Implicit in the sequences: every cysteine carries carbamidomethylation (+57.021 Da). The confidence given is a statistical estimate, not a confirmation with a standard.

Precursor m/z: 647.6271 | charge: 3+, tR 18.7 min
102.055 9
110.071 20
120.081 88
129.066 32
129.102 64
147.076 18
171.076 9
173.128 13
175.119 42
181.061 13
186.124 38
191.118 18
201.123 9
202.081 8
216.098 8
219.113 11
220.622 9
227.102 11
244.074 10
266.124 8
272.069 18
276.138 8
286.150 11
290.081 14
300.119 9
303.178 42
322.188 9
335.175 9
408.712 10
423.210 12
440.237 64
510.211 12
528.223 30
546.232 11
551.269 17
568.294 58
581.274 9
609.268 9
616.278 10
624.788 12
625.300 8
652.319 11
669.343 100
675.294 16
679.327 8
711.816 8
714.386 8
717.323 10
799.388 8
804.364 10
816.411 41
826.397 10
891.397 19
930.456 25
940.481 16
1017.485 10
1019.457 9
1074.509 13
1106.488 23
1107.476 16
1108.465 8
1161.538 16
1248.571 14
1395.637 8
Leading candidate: ECGKAFSSGSNFTQHQR 99%
PTMs: only the fixed ones; Calculated monoisotopic mass: 1939.8595 Da; Error: -0.0 ppm; Explained intensity: 70%; Measured neutral mass: 1939.859 Da; Order taken from the database: E1-C2, G3-A5
Ion assignments: 102.055 = a1 | 110.071 = immonium H | 120.081 = immonium F | 175.119 = y1 | 186.124 = int GK | 191.118 = int AF-CO | 202.081 = int SN | 219.113 = int AF | 220.622 = y3 2+ | 266.124 = int QH | 272.069 = b2-H2O | 276.138 = y4-NH3 2+ | 286.150 = y2-NH3 | 290.081 = b2 | 303.178 = y2 | 335.175 = y5 2+ | 408.712 = y6 2+ | 423.210 = y3-NH3 | 440.237 = y3 | 528.223 = b5-H2O | 546.232 = b5 | 551.269 = y4-NH3 | 568.294 = y4 | 581.274 = y10 2+ | 616.278 = y11-NH3 2+ | 624.788 = y11 2+ | 652.319 = y5-NH3 | 669.343 = y5 | 675.294 = b6-H2O | 799.388 = y6-NH3 | 816.411 = y6 | 826.397 = y15 2+ | 930.456 = y7 | 1017.485 = y8 | 1074.509 = y9 | 1161.538 = y10 | 1248.571 = y11 | 1395.637 = y12
Looks chimeric with: LSSTETSQSQSSHEEFR, 3+, precursor 647.29. Ions: 201.123 = b2 | 322.188 = y2 | 804.364 = y6 | 891.397 = y7 | 1019.457 = y8 | 1106.488 = y9

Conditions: Sample details: run type: standard. Precursors were fragmented using HCD. Source: synthetic peptides.